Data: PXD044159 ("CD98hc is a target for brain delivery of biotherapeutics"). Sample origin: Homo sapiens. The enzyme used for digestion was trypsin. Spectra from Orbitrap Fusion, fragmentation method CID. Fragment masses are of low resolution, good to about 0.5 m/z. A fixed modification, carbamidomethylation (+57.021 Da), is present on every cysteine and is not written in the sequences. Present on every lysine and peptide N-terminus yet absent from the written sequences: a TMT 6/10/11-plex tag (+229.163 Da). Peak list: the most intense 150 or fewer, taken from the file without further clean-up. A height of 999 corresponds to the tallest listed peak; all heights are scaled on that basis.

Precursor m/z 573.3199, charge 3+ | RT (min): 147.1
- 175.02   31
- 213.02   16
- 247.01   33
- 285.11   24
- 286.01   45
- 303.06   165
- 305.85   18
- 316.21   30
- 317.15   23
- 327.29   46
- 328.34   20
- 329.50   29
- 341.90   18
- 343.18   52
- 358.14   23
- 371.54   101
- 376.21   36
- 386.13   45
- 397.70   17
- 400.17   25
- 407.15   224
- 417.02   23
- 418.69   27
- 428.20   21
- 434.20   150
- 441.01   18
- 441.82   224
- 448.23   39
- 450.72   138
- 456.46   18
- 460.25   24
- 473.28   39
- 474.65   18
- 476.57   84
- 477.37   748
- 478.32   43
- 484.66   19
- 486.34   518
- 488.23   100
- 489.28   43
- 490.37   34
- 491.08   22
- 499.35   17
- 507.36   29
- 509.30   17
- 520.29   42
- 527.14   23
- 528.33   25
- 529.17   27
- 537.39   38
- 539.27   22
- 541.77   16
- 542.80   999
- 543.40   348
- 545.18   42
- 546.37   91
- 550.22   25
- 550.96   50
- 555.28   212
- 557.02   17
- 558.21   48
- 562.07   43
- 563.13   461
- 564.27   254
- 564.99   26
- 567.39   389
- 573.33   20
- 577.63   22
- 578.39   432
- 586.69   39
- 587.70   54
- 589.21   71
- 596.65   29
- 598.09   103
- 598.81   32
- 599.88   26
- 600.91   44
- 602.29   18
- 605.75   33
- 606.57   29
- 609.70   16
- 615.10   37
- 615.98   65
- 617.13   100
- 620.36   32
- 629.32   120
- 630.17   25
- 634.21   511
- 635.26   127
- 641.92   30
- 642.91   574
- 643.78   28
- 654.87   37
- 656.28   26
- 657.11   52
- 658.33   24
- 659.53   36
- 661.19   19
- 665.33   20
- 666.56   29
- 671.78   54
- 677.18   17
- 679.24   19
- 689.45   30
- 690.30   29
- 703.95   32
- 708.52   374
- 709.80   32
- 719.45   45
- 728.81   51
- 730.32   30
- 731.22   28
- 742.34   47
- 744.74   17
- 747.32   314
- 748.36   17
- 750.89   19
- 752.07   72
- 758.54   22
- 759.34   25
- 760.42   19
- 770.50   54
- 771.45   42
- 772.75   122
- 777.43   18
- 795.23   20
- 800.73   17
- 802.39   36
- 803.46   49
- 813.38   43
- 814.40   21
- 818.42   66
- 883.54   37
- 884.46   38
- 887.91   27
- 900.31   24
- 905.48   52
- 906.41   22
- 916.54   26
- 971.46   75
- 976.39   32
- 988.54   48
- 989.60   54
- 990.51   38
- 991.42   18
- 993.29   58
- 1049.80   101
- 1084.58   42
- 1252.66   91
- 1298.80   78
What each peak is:
175.02  y1 +R
303.06  y2 +Q
434.20  y3 +M
563.13  y4 +E
634.21  y5 +A
747.32  y6 +L
818.42  y7 +A
905.48  y8 +S
976.39  y9 +A
629.32  b4
742.34  b5 +L
813.38  b6 +A
407.15  b6^2
450.72  b7^2 +S
971.46  b8 +A
486.34  b8^2
1084.58  b9 +L
542.80  b9^2
578.39  b10^2 +A
642.91  b11^2 +E
708.52  b12^2 +M
772.75  b13^2 +Q
285.11  y2-H2O
617.13  y5-NH3
730.32  y6-NH3
441.82  b7-H2O^2
477.37  b8-H2O^2
488.23  a3
567.39  parent-H2O^3
630.17  b4 isotope
635.26  y5 isotope
748.36  y6 isotope
814.40  b6 isotope
906.41  y8 isotope
Assignment: SAQILASALAEMQR
Conf.: confident
Next best: none found
Calculated monoisotopic mass: 1716.9395 Da; Error: -1.0 ppm; Bond coverage: 10 of 13; Measured neutral mass: 1716.938 Da; Stretches of unproven order: S1-I4